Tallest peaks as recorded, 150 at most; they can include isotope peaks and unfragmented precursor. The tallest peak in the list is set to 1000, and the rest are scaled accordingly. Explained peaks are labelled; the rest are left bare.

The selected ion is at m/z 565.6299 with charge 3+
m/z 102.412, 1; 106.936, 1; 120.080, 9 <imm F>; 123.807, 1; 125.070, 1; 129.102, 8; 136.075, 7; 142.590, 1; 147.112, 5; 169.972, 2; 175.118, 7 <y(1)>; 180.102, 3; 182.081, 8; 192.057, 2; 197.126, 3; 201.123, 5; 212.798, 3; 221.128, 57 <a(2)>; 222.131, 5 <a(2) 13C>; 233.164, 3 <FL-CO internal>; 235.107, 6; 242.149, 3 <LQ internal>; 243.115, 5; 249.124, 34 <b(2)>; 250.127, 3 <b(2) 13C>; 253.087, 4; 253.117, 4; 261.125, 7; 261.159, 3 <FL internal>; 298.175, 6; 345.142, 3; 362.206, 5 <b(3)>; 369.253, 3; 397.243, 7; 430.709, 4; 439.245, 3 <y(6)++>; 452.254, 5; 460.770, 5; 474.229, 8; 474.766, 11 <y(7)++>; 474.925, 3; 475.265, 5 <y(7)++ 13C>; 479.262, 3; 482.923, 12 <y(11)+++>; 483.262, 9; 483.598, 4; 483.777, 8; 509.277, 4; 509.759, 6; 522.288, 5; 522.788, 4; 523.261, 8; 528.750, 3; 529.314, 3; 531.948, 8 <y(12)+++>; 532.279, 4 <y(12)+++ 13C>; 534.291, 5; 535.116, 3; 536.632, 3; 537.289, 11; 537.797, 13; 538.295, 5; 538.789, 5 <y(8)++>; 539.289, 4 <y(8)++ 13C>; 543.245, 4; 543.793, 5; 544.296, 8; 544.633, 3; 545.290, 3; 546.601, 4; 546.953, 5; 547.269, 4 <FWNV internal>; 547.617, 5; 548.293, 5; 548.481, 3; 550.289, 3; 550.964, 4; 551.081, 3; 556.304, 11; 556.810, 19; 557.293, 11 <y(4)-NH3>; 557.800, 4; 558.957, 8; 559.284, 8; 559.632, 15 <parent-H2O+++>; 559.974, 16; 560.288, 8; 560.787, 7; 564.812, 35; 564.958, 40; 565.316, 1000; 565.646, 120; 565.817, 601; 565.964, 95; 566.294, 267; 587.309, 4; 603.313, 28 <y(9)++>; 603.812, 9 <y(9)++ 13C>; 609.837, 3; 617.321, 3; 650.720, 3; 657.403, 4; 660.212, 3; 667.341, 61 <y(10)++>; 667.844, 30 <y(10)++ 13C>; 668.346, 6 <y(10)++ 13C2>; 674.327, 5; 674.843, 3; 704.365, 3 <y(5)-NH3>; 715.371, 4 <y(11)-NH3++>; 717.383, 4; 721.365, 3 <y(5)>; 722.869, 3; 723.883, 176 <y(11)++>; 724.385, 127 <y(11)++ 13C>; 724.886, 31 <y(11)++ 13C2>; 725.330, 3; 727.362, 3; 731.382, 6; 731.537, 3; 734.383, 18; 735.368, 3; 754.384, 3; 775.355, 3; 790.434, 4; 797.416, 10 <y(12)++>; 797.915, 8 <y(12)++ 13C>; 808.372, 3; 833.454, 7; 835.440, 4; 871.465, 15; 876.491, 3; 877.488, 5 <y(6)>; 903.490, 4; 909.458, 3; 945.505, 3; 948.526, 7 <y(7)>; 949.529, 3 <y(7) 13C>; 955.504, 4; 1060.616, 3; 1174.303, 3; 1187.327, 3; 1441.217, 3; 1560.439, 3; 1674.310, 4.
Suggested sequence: TFLQEQARFWNVR
Estimated probability: 99%
Modified residues: none
Theoretical neutral mass: 1693.8689 Da
Share of listed intensity explained: 21%
Observed mass: 1693.868 Da
Stretches of unproven order: F9-V12

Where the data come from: The sample: run type: standard. Fragmented by HCD. No biological sample was used; the peptides were synthesised.